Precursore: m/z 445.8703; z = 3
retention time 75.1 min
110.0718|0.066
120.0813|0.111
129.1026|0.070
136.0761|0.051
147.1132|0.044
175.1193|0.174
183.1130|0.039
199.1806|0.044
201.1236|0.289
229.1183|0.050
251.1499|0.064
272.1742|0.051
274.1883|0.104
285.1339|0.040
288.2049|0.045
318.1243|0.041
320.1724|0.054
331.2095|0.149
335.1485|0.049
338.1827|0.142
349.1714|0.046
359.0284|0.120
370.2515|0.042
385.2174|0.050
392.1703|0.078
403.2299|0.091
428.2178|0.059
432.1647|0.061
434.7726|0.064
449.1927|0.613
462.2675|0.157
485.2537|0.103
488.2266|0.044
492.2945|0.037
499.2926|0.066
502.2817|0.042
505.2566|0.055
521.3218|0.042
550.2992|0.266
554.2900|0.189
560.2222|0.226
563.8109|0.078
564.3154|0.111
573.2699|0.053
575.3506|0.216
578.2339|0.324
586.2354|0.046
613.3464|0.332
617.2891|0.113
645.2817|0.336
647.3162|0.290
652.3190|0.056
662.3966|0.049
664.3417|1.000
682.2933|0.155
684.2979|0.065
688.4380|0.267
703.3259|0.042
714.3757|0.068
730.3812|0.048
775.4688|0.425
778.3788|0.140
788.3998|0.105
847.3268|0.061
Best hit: SLHFC(cam)LEGGC(cam)R
P(correct): 99%
Theoretical neutral mass: 1334.5860 Da | Precursor mass error: +2.3 ppm | Explained intensity: 33% | Bond coverage: 9 of 10 | Order taken from the database: S1-L2
Ions assigned: {"y1 +R": 175.1193, "y2 +C(cam)": 335.1485, "y3 +G": 392.1703, "y4 +G": 449.1927, "y5 +E": 578.2339, "b2 +SL": 201.1236, "b3 +H": 338.1827, "b4 +F": 485.2537, "b5 +C(cam)": 645.2817, "y2-NH3": 318.1243, "y4-NH3": 432.1647, "y5-H2O": 560.2222, "b2-H2O": 183.1130, "b3-H2O": 320.1724, "a5": 617.2891, "immonium H": 110.0718, "immonium F": 120.0813}

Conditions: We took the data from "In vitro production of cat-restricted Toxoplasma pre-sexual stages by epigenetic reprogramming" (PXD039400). The study covers Homo sapiens and Toxoplasma gondii RH. Sample details: strain: RH AP2XII-1 mAID / AP2XI-2 mAID; material: infected human foreskin fibroblast cells; genotype: AP2XII-1 and AP2XI-2 conditional double knockdown (auxin-inducible degron); treatment: indole-3-acetic acid (AP2 depletion); time: 48 h; medium: DMEM with 10% fetal bovine serum. For digestion, trypsin was used. What were the spectra measured on? Q Exactive HF.